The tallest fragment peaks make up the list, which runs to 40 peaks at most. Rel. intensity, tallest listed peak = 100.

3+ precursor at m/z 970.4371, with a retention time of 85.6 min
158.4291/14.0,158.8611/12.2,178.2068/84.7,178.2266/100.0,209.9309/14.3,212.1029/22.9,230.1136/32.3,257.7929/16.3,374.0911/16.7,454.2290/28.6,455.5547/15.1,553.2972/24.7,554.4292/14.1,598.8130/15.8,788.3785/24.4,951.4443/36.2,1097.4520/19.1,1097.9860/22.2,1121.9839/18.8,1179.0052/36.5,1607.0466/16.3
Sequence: [Gln->pyro-Glu]-QITQVYGFYDEC[Carbamidomethyl]QTK[GG]YGNANAWR 0.60
Assigned peaks: b4 = 454.2290, b5 = 553.2972, y7 = 788.3785, y8 = 951.4443, y18++ = 1179.0052

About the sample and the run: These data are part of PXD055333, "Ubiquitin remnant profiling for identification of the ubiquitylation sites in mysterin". Sample origin: Homo sapiens. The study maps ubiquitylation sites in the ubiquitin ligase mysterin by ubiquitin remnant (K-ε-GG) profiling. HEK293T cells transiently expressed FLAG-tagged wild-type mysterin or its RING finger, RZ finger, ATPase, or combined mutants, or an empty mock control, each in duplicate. Sample conditions: strain: HEK293T; material: cells; genotype: mysterin RZ finger mutant (H4509A) overexpression; extract: K-ε-GG ubiquitin remnant peptide enrichment. Enzymatic digestion was performed using trypsin. Acquired on Orbitrap Fusion Lumos with HCD.